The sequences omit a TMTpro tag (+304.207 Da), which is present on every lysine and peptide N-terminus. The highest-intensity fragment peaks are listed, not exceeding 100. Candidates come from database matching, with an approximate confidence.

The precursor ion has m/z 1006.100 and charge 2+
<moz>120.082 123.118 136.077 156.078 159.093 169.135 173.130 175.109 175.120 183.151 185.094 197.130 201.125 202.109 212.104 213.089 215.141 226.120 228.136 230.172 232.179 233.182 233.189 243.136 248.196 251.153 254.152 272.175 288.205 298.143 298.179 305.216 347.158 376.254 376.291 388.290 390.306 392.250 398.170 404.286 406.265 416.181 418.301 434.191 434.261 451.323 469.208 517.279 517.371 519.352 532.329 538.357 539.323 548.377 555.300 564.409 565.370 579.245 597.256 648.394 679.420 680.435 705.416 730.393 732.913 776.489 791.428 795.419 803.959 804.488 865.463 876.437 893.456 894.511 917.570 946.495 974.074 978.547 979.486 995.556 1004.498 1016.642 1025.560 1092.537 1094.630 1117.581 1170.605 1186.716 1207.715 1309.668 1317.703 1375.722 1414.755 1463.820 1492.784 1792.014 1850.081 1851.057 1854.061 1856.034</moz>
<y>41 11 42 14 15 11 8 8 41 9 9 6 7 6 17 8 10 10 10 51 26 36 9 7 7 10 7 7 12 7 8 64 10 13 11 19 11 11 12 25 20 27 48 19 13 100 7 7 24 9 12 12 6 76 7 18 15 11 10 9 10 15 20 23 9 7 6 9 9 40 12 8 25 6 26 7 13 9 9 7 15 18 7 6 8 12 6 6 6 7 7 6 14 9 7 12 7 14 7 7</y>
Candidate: TIEGVIVTSQMPK (secure, 99%)
Mods: only the fixed ones; Molecular formula: C77[13C]14H157N17[15N]4O26S; Theoretical neutral mass: 2010.1680 Da; Matched intensity: 29%; Backbone bonds with an ion: 11 of 12; Protein match: AP-3 complex subunit mu-2 (Ap3m2, Q8R2R9); Protein's organism: Mus musculus; Residues the ladder does not order: S9-Q10
Peak assignments: 451.323: y(1) +K, 548.377: y(2) +P, 679.420: y(3) +M, 894.511: y(5) +SQ, 995.556: y(6) +T, 1094.630: y(7) +V, 1207.715: y(8) +I, 406.265: b(1) +T, 519.352: b(2) +I, 648.394: b(3) +E, 705.416: b(4) +G, 804.488: b(5) +V, 917.570: b(6) +I, 1016.642: b(7) +V, 1463.820: b(11), 1186.716: b(9)-H2O, 776.489: a(5), 305.216: cleaved tag

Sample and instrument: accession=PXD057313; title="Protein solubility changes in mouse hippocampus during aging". The analysed material came from Mus musculus. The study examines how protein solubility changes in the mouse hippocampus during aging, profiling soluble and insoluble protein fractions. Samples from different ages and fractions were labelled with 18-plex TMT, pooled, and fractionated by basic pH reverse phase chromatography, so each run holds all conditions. Conditions of this sample: run type: fraction series; material: hippocampus; fraction: 9. Proteolysis: trypsin. Instrument and fragmentation method: Orbitrap Exploris 480, HCD.